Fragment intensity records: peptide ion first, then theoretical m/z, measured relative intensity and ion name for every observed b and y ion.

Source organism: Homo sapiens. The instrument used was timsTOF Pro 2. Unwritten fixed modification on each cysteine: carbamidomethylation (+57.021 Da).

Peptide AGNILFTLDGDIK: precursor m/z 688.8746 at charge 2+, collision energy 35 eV
[243.109:0.59] (b(3))
[356.193:0.61] (b(4))
[432.245:1.00] (y(4))
[660.356:0.41] (y(6))
[908.472:0.51] (y(8))
[1021.556:0.22] (y(9))

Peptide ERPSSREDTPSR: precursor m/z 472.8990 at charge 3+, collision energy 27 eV
[286.151:0.49] (b(2))
[359.204:0.30] (y(3))
[430.715:0.41] (y(7)^2+)
[460.251:0.43] (y(4))
[470.236:0.68] (b(4))
[474.231:0.35] (y(8)^2+)
[479.223:0.67] (b(8)^2+)
[517.747:0.42] (y(9)^2+)
[529.747:0.33] (b(9)^2+)
[557.268:1.00] (b(5))
[566.273:0.48] (y(10)^2+)
[575.278:0.32] (y(5))
[621.789:0.36] (b(11)^2+)

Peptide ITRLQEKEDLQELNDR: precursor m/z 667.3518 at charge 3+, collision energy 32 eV
[371.240:0.30] (b(3))
[499.785:0.19] (b(8)^2+)
[517.273:0.69] (y(4))
[557.299:1.00] (b(9)^2+)
[612.383:0.15] (b(5))
[646.315:0.42] (y(5))
[774.374:0.42] (y(6))

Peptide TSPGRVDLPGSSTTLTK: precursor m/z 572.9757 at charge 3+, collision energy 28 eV
[361.245:0.65] (y(3))
[369.206:0.38] (y(7)^2+)
[446.243:1.00] (y(9)^2+)
[462.251:0.25] (b(9)^2+)
[462.292:0.82] (y(4))
[490.762:0.39] (b(10)^2+)
[534.278:0.25] (b(11)^2+)
[563.340:0.44] (y(5))
[650.372:0.25] (y(6))
[713.358:0.95] (b(7))
[716.394:0.44] (y(14)^2+)
[737.404:0.69] (y(7))
[764.920:0.75] (y(15)^2+)
[794.425:0.51] (y(8))
[808.436:0.26] (y(16)^2+)
[826.442:0.47] (b(8))
[891.478:0.45] (y(9))
[1004.562:0.22] (y(10))
[1067.548:0.11] (b(11))
[1154.580:0.45] (b(12))

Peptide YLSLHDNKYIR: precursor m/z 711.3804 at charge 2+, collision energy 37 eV
[364.187:0.16] (b(3))
[451.266:0.61] (y(3))
[579.361:1.00] (y(4))
[614.330:0.16] (b(5))
[693.404:0.19] (y(5))
[808.431:0.36] (y(6))
[945.490:0.44] (y(7))
[1145.606:0.19] (y(9))

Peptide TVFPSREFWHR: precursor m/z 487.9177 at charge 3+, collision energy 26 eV
[498.257:0.30] (y(3))
[509.254:0.13] (y(7)^2+)
[557.781:1.00] (y(8)^2+)
[631.315:0.82] (y(9)^2+)
[645.326:0.17] (y(4))
[680.849:0.19] (y(10)^2+)

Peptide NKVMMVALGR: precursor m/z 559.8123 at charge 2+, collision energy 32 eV
[243.145:0.25] (b(2))
[342.214:0.56] (b(3))
[345.224:0.12] (y(3))
[416.262:0.05] (y(4))
[473.254:0.35] (b(4))
[515.330:0.35] (y(5))
[646.370:0.40] (y(6))
[777.411:0.53] (y(7))
[876.479:1.00] (y(8))

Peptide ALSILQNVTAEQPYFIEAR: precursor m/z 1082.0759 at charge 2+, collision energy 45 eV
[375.199:0.41] (y(3))
[798.414:0.38] (y(6))
[839.499:0.39] (b(8))
[895.467:0.68] (y(7))
[1023.526:1.00] (y(8))
[1152.568:0.23] (y(9))
[1223.605:0.93] (y(10))
[1324.653:0.43] (y(11))
[1537.765:0.18] (y(13))